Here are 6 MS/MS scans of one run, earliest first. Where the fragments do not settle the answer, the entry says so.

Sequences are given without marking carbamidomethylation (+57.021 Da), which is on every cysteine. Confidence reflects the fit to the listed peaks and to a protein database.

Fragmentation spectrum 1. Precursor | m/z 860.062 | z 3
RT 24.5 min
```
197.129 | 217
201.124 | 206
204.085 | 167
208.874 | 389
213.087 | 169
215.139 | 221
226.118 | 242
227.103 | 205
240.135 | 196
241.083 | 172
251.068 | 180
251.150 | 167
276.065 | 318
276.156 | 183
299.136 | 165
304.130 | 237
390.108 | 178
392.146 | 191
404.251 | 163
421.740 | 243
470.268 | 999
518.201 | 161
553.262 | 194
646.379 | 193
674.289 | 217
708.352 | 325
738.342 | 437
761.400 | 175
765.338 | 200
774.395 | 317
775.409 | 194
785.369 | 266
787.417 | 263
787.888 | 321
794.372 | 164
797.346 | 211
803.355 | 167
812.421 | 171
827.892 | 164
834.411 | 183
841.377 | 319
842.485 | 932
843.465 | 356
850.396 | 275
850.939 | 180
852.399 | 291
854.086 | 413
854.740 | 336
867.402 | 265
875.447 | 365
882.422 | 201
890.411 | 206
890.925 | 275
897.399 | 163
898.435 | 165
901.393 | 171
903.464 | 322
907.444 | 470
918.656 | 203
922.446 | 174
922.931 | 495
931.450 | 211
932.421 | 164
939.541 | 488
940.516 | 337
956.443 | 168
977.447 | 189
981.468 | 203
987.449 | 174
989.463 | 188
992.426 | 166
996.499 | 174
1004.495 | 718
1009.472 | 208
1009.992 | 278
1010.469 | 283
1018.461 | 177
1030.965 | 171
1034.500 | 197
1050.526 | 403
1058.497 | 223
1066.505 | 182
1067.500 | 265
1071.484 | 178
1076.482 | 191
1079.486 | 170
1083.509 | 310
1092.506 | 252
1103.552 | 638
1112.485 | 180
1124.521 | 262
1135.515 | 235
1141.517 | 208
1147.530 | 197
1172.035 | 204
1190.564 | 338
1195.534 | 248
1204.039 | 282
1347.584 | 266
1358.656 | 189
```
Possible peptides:
1. AVCDNGVQM(ox)IDNGHFAADEIKEK selected as M+1 (prob. 0.95)
Mods: oxidation on M9
Calculated mass: 2576.1635 Da
Matched intensity: 17%
Bonds covered: 12 of 22
Protein match: Spectrin alpha chain (PMEA_00020439, A0AAU9XBG0)
Stretches of unproven order: A1-V2, C3-D4, G6-V7, M9-D11, N12-H14, E19-I20, E22-K23
Fragment matches: {"y2": 276.156, "y3": 404.251, "y5": 646.379, "y6": 761.400, "y14-NH3²⁺": 785.369, "y15²⁺": 867.402, "y8": 903.464, "y16-H2O²⁺": 922.446, "y16-NH3²⁺": 922.931, "y16²⁺": 931.450, "y18²⁺": 1009.472, "y19-CH4SO²⁺": 1034.500, "y9": 1050.526, "y19²⁺": 1066.505, "y21-CH4SO²⁺": 1172.035, "y21-NH3²⁺": 1195.534, "y21²⁺": 1204.039, "y12": 1358.656}

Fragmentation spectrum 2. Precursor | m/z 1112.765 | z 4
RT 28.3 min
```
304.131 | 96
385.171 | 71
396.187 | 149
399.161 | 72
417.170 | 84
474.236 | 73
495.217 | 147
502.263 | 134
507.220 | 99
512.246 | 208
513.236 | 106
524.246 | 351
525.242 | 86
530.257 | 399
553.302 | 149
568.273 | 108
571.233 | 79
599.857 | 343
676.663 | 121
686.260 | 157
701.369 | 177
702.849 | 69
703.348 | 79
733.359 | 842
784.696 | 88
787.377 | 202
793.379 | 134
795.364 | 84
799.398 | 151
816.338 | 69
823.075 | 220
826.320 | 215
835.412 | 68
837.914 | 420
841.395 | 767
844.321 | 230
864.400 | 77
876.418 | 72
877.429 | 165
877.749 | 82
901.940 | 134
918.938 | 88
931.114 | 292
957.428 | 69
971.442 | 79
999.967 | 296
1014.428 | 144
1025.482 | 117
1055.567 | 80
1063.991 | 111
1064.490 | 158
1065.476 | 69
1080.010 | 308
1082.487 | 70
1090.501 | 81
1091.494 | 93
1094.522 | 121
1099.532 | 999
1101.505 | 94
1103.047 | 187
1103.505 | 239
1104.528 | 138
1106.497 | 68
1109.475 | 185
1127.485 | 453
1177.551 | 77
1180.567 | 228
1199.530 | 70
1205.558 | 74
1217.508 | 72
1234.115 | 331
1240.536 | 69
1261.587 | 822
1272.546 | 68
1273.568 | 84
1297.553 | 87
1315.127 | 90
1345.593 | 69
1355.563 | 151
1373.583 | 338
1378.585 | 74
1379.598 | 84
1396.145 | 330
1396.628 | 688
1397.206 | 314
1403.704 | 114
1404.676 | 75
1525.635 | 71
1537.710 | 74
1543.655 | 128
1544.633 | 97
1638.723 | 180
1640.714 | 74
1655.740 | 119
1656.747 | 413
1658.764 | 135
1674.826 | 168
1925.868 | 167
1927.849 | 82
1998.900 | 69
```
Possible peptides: unknown

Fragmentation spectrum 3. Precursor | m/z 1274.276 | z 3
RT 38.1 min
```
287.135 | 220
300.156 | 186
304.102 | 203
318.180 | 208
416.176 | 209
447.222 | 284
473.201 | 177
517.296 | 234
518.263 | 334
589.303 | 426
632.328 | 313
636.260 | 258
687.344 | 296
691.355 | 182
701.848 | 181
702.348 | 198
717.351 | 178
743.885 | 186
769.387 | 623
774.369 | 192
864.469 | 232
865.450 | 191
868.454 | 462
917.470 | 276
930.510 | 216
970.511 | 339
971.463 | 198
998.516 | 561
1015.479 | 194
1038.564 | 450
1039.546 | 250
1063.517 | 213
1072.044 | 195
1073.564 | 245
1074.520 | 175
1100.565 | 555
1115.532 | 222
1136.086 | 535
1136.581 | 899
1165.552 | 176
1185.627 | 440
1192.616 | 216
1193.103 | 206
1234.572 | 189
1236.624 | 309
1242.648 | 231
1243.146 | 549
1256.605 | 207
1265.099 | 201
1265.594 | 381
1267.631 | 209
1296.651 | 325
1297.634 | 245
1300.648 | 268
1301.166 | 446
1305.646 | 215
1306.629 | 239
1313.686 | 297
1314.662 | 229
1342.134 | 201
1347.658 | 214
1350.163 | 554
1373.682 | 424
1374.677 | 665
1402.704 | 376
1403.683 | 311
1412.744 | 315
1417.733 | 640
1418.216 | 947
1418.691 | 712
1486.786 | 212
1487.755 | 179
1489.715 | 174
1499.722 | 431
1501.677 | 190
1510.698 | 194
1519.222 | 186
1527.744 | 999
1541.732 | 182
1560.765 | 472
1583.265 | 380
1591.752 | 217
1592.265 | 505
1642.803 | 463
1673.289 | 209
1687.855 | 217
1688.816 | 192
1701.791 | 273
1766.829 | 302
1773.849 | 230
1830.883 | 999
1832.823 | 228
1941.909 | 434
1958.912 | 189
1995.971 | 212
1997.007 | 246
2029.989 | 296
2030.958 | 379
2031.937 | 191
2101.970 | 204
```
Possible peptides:
1. SAQEGYQ(deam)GYSFDTIAGFGPNGAIIHYRPEESTNLK selected as M+2 (prob. 0.55)
2. SAQEGYQGYSFDTIAGFGPNGAIIHYRPEESTNLK selected as M+3 (prob. 0.30)
Fragment matches, assuming the first: {"b3": 287.135, "b4": 416.176, "b5": 473.201, "b6": 636.260, "y11²⁺": 687.344, "y6": 691.355, "y12²⁺": 743.885, "y15²⁺": 864.469, "y8": 917.470, "y18²⁺": 998.516, "y19-NH3²⁺": 1063.517, "y19²⁺": 1072.044, "y9": 1073.564, "y20²⁺": 1100.565, "y21²⁺": 1136.086, "y21²⁺ 13C": 1136.581, "y22²⁺": 1192.616, "y10": 1236.624, "y23²⁺": 1243.146, "y24²⁺": 1300.648, "y11": 1373.682, "y11 13C": 1374.677, "y26²⁺": 1417.733, "y12": 1486.786, "y28-NH3²⁺": 1519.222, "y28²⁺": 1527.744, "y29-H2O²⁺": 1583.265, "y29²⁺": 1592.265, "y32²⁺": 1766.829, "y33²⁺": 1830.883}

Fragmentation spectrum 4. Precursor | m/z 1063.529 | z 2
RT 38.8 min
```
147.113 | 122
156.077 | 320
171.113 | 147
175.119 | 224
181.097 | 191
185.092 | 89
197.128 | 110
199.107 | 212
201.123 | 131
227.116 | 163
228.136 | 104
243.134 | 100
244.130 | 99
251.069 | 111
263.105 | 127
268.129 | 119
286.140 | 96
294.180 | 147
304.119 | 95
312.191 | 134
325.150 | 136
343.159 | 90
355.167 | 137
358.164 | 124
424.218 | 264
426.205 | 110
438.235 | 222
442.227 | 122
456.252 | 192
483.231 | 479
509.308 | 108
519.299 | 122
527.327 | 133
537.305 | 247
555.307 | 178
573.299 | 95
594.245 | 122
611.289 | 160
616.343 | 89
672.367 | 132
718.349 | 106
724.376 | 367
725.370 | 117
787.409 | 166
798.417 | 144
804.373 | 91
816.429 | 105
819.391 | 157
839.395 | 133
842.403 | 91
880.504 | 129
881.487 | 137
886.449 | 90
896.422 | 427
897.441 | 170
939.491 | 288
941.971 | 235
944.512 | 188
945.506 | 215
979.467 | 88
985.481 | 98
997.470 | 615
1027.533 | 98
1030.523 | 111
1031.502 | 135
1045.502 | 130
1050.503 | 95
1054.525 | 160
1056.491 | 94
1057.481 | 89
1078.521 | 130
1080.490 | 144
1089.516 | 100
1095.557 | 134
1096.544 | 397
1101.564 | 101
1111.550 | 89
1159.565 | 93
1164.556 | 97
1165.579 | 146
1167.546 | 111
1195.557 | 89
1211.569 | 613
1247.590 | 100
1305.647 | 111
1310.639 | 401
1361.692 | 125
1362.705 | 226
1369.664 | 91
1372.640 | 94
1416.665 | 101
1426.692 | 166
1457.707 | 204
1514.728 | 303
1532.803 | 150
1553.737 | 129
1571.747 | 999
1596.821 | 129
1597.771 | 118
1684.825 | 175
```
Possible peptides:
1. VGSPTIGGFVDVTGDLQGAQAH (prob. 0.99)
Mods: none
Calculated mass: 2125.0440 Da
Matched intensity: 56%
Bonds covered: 19 of 21
Stretches of unproven order: V1-G2, P4-T5
Fragment matches: {"y1": 156.077, "internal IG": 171.113, "internal PT-H2O": 181.097, "internal SP": 185.092, "internal PT": 199.107, "internal VT": 201.123, "y2": 227.116, "internal IGG": 228.136, "b3": 244.130, "internal SPT-H2O": 268.129, "internal SPT": 286.140, "internal PTI-H2O": 294.180, "internal PTI": 312.191, "internal GSPT": 343.159, "y3": 355.167, "b5-H2O": 424.218, "y4": 426.205, "b5": 442.227, "y5": 483.231, "b6-H2O": 537.305, "b6": 555.307, "y6": 611.289, "y7": 724.376, "b9-H2O": 798.417, "b9": 816.429, "y8": 839.395, "y9": 896.422, "y19²⁺": 941.971, "y10-H2O": 979.467, "y20²⁺": 985.481, "y10": 997.470, "b11": 1030.523, "precursor-H2O²⁺": 1054.525, "y11-H2O": 1078.521, "y11": 1096.544, "y12": 1211.569, "y13": 1310.639, "y14": 1457.707, "y15": 1514.728, "y16-H2O": 1553.737, "y16": 1571.747, "y17": 1684.825}

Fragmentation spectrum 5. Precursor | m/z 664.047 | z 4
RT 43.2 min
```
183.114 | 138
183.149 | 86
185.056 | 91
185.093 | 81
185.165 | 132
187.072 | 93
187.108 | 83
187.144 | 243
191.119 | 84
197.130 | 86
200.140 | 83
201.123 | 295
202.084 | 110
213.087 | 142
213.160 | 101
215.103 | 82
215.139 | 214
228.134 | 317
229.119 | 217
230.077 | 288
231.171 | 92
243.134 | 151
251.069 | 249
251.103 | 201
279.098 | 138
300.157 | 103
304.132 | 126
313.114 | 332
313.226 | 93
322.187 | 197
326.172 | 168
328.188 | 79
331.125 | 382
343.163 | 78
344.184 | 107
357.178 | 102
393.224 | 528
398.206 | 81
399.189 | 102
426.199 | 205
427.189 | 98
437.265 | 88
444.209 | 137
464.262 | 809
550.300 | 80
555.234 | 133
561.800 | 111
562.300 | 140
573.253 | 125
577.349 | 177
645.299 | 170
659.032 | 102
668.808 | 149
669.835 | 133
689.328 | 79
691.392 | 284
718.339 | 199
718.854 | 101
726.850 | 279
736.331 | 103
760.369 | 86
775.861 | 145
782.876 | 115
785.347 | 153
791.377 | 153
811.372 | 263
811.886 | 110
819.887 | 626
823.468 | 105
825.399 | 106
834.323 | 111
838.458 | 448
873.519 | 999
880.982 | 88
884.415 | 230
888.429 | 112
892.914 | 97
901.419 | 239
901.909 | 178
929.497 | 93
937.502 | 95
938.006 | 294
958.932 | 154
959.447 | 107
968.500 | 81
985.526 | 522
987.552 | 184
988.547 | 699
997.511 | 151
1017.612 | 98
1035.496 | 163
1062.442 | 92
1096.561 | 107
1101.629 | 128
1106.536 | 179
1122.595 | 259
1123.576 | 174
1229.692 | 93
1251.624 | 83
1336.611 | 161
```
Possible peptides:
1. DNTLEYDYGENSEHFFNLAAFR selected as M+1 (prob. 0.99)
Mods: none
Calculated mass: 2651.1565 Da
Matched intensity: 49%
Bonds covered: 19 of 21
Protein match: CUB and zona pellucida-like domain-containing protein 1 (PMEA_00024742, A0AAU9XKK1)
Stretches of unproven order: D1-N2, F21-R22
Fragment matches: {"internal GE": 187.072, "internal TL-CO": 187.144, "internal TL-H2O": 197.130, "internal NL-CO": 200.140, "a2": 202.084, "internal TL": 215.139, "internal NL": 228.134, "b2": 230.077, "internal LE": 243.134, "internal YD-CO": 251.103, "internal YD": 279.098, "b3-H2O": 313.114, "y2": 322.187, "internal TLE-H2O": 326.172, "b3": 331.125, "internal TLE": 344.184, "y3": 393.224, "b4-H2O": 426.199, "b4": 444.209, "y4": 464.262, "y9²⁺": 561.800, "y9²⁺ 13C": 562.300, "b5": 573.253, "y5": 577.349, "y11²⁺": 669.835, "y6": 691.392, "y12-NH3²⁺": 718.339, "y12²⁺": 726.850, "y13²⁺": 791.377, "y14-NH3²⁺": 811.372, "y14²⁺": 819.887, "b14²⁺": 834.323, "y7": 838.458, "y15²⁺": 901.419, "y16²⁺": 958.932, "y8-NH3": 968.500, "y8": 985.526, "y10": 1251.624}

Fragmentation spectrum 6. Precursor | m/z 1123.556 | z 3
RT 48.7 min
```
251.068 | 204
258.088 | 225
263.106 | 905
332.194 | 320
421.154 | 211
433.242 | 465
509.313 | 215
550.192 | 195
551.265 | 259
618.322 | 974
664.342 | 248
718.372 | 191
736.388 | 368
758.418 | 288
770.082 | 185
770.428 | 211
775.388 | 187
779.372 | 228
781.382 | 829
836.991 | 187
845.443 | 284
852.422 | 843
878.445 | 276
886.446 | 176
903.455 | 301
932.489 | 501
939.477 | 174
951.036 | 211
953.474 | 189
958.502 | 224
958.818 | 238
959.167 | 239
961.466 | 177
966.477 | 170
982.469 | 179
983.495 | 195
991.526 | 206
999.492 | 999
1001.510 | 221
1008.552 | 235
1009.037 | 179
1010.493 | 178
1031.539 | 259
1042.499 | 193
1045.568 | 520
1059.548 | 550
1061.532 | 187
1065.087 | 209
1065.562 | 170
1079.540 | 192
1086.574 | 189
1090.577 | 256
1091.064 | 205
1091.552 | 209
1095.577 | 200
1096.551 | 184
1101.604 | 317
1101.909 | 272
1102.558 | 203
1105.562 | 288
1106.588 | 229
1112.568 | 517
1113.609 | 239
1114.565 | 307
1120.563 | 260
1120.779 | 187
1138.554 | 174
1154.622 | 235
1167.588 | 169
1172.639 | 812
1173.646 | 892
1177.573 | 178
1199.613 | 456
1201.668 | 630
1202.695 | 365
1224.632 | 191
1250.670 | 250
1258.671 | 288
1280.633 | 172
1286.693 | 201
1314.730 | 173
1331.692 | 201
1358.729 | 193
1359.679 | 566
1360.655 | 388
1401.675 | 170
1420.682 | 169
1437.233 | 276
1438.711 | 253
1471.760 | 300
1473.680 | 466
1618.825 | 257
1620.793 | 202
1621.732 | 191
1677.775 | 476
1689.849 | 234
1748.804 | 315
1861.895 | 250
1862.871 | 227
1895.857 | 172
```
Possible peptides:
1. KVFDDLGQGVLNNAFAGFNCSLFAYGQTGAGK selected as M+2 (prob. 0.90)
Mods: only the fixed ones
Calculated mass: 3365.6139 Da
Matched intensity: 40%
Bonds covered: 18 of 31
Stretches of unproven order: K1-L6, G9-V10, N13-A14, G17-F18, N19-C20, G26-Q27, G29-K32
Fragment matches: {"y4": 332.194, "y5": 433.242, "y7": 618.322, "b6": 718.372, "b14²⁺": 736.388, "b7": 775.388, "y8": 781.382, "b16²⁺": 845.443, "y9": 852.422, "b8-NH3": 886.446, "b8": 903.455, "y10-NH3": 982.469, "y10": 999.492, "b10": 1059.548, "y11": 1112.568, "b11-H2O": 1154.622, "b11": 1172.639, "b11 13C": 1173.646, "y12": 1199.613, "b12": 1286.693, "b14": 1471.760, "y14": 1473.680, "b15": 1618.825, "y16": 1677.775, "b16": 1689.849, "y17": 1748.804, "y18": 1895.857}

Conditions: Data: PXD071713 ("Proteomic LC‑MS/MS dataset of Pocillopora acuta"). The sample analysed here came from Pocillopora acuta. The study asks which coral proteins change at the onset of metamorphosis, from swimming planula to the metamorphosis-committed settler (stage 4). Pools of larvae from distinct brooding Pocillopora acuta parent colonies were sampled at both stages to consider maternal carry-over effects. Pools of 10 larvae extracted with TFA and neutralised with Tris, reduced (TCEP), alkylated (chloroacetamide), trypsin-digested and C18-desalted. NanoLC on CSH C18 with a 45 min gradient, Q Exactive HF, positive ESI, Top20 DDA. The sample was digested using trypsin. Mass spectrometer Q Exactive HF, fragmentation HCD.